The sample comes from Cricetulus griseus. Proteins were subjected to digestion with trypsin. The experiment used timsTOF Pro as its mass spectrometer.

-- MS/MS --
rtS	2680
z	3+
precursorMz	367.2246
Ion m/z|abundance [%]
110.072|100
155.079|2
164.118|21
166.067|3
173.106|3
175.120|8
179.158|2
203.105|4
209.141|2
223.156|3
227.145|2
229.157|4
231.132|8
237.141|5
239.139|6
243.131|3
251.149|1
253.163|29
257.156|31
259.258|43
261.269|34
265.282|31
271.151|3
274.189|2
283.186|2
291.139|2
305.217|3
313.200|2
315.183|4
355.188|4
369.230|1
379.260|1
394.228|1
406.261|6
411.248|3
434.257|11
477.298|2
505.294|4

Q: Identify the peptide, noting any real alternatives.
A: (+304.21)-EAALHVR (95%)

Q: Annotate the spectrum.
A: 110.072: imm. H; 434.257: b1; 175.120: y1; 406.261: a1; 505.294: b2; 305.217: cleaved tag; 411.248: y3; 223.156: internal LH-CO; 274.189: y2; 477.298: a2; 251.149: internal LH

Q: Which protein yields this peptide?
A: Ras-related protein Rab-34 (Rab34, A0A9J7K0Q7), residues 23 to 29.

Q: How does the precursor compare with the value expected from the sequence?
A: Error in ppm: +4.5 (calculated m/z 367.2230).